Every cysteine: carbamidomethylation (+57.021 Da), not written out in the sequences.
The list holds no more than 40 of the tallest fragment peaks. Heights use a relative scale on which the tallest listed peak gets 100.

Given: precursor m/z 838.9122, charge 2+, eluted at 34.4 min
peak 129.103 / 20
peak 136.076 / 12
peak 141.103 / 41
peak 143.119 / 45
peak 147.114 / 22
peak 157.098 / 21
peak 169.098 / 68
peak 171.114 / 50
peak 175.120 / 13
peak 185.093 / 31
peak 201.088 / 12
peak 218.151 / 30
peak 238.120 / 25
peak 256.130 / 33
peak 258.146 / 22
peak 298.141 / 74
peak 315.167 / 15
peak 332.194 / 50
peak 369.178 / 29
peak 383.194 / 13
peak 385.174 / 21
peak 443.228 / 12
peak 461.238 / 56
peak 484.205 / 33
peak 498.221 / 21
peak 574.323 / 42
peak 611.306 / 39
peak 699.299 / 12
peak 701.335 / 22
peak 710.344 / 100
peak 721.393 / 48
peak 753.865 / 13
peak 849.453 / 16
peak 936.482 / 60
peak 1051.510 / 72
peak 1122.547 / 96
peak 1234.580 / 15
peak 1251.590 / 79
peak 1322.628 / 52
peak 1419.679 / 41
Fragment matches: y1-H2O 129.10, internal PA-CO 141.10, a2 143.12, y1 147.11, internal SP-CO 157.10, internal PA 169.10, b2 171.11, internal SP 185.09, internal AQ[Deamidated] 201.09, y2 218.15, internal SPA-H2O 238.12, internal SPA 256.13, b3 258.15, internal PAQ[Deamidated] 298.14, y3-NH3 315.17, y3 332.19, internal PAQ[Deamidated]A 369.18, internal SPAQ[Deamidated] 385.17, y4-H2O 443.23, y4 461.24, internal PAQ[Deamidated]AD 484.21, y5 574.32, y13-H2O(2+) 701.34, y13(2+) 710.34, y6 721.39, y14(2+) 753.87, y7 849.45, y8 936.48, y9 1051.51, y10 1122.55, y11 1251.59, y12 1322.63, y13 1419.68
Peptide: GLSPAQ[Deamidated]ADSQFLENAK, near certain, 99%
Modified residues: deamidation on Q6
Intensity explained: 91%
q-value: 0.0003
Protein's organism: Homo sapiens

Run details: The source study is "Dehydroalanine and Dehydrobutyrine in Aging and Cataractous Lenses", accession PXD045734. Species sampled: Homo sapiens. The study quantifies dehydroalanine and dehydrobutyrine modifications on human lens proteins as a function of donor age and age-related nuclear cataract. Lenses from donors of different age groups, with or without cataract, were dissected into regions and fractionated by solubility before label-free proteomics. Conditions of this sample: material: lens fiber cells; extract: urea-insoluble fraction. Protease for the digest: trypsin. Mass spectrometer Q Exactive, fragmentation HCD.